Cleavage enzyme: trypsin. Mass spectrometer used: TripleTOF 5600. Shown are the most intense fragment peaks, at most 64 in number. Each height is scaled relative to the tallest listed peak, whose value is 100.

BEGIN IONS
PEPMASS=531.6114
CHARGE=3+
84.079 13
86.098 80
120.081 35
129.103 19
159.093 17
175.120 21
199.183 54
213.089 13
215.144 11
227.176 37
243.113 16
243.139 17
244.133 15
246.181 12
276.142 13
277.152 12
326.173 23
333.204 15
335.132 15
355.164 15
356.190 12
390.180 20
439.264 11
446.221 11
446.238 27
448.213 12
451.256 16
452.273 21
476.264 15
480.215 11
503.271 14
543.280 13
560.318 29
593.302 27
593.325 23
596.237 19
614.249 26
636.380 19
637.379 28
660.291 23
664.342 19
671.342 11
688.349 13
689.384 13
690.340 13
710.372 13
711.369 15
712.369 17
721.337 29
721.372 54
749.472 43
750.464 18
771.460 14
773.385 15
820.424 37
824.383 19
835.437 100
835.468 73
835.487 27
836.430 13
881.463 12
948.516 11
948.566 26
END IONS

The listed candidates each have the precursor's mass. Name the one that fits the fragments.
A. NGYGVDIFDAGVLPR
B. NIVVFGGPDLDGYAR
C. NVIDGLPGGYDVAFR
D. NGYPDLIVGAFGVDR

Choice D (NGYPDLIVGAFGVDR).

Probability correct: 99%
Ion assignments: imm(L/I) 86.10, imm(F) 120.08, y1 175.12, internal PDL 326.17, b3 335.13, y4 446.24, y5 593.30, b6 660.29, y6 664.34, y13++ 711.37, y7 721.37, b7 773.39, y8 820.42